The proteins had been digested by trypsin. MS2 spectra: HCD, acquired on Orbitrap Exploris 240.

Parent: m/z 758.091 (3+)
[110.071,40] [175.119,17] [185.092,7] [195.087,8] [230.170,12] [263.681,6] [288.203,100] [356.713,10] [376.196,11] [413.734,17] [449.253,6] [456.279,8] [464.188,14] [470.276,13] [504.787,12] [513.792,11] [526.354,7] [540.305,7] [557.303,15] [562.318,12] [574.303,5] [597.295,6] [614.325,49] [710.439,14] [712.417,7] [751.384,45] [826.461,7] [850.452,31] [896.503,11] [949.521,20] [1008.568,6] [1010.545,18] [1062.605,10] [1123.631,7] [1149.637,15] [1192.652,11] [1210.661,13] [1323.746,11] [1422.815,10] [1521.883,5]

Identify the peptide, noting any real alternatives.
[Acetyl]-AAPAK[TMT6plex]GENLSLVVHGPGDIR
Match confidence: high, 99%
Could also be: none close

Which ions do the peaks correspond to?
y1 at 175.119, y2 at 288.203, y5 at 557.303, y6 at 614.325, y7 at 751.384, y7++ at 376.196, y8 at 850.452, y9 at 949.521, y10 at 1062.605, y11 at 1149.637, b2 at 185.092, b5 at 710.439, b7 at 896.503, b8 at 1010.545, b9 at 1123.631, b9++ at 562.318, b10 at 1210.661, b11 at 1323.746, b12 at 1422.815, b13 at 1521.883, y6-NH3 at 597.295, b10-H2O at 1192.652, internal HG at 195.087, internal PAK[TMT6plex] at 526.354, internal PAK[TMT6plex]GE at 712.417, internal PAK[TMT6plex]GEN at 826.461, H immonium at 110.071, cleaved tag at 230.170